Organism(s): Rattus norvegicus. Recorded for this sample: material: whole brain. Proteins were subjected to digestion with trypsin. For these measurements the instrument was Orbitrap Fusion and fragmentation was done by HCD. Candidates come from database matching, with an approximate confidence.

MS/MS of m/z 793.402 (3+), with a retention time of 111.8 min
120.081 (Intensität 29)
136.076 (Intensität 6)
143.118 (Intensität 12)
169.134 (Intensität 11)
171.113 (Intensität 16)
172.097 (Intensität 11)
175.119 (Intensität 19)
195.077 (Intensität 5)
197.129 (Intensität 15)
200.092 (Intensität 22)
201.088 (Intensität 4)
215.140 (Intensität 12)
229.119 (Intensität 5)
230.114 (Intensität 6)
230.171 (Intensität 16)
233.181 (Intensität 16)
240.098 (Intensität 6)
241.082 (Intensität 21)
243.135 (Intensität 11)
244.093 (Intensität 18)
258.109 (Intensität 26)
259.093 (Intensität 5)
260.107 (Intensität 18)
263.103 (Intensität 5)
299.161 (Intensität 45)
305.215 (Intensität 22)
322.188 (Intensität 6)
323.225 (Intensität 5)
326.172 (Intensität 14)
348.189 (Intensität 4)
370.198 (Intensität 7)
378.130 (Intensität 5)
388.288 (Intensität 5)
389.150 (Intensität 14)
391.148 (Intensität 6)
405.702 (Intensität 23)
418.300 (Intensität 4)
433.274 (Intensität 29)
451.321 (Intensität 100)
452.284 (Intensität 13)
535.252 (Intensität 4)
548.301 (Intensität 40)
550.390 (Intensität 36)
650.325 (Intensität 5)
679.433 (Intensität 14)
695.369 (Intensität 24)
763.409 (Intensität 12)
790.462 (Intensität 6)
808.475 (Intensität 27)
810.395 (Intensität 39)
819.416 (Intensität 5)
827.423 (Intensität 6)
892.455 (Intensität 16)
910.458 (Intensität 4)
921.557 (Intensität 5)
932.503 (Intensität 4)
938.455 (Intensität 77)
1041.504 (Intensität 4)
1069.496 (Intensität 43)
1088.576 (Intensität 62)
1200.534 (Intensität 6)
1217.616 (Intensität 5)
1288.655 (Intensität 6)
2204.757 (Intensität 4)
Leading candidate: [+304.2071]-QDFDQMMQEIEEVK[+304.2071]
P(correct): 99%
Explained intensity: 62% | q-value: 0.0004 | Source protein: Proton-coupled zinc antiporter SLC30A9, mitochondrial (Slc30a9, A0A8I5ZUD8) | Taxon: Rattus norvegicus | Residues the ladder does not order: Q8-E9
Interpreted peaks: 120.081 F immonium, 215.140 EI-CO internal, 229.119 EV internal, 230.114 QE-CO internal, 240.098 QE-H2O internal, 241.082 EE-H2O internal, 243.135 EI internal, 244.093 DQ internal, 258.109 QE internal, 259.093 EE internal, 260.107 QM internal, 263.103 DF internal, 305.215 intact tag, 378.130 DFD internal, 389.150 MQE internal, 391.148 QMM internal, 433.274 b(1)+, 451.321 y(1)+, 548.301 b(2)+, 550.390 y(2)+, 679.433 y(3)+, 695.369 b(3)+, 790.462 y(4)-H2O+, 808.475 y(4)+, 810.395 b(4)+, 910.458 a(5)+, 921.557 y(5)+, 938.455 b(5)+, 1041.504 a(6)+, 1069.496 b(6)+, 1200.534 b(7)+